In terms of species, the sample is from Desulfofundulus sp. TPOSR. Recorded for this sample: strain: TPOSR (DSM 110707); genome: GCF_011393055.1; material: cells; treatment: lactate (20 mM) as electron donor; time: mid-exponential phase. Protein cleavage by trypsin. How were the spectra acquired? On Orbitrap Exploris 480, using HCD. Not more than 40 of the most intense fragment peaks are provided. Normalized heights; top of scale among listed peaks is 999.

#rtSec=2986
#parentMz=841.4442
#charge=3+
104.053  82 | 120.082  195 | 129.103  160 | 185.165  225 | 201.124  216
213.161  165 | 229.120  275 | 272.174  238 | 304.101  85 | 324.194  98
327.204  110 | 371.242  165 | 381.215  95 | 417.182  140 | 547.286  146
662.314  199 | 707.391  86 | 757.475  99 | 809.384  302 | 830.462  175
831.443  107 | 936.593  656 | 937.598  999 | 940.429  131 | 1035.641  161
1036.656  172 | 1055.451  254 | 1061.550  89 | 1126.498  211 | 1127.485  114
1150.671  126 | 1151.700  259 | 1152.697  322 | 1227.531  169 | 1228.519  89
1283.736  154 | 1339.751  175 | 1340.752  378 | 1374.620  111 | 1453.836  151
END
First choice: LVNPGLAKEILFTADMFDAETAR
Certainty: highly likely, 90%
Formula: C113H180N28O35S; Calculated monoisotopic mass: 2521.2887 Da; Precursor mass error: +8.8 ppm; Share of listed intensity explained: 28%; Bonds covered: 10 of 22; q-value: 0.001; Source protein: short-chain-enoyl-CoA hydratase (SAMN02745219_02857, A0A1M6KEN0); Residues: 152-174; Order not shown by the fragments: L1-V2, P4-L11, A19-R23
Peak identities:
M immonium	104.053
F immonium	120.082
a2	185.165
b2	213.161
b3	327.204
y5	547.286
y6	662.314
y7	809.384
y8	940.429
y9	1055.451
y10	1126.498
y11	1227.531
y12	1374.620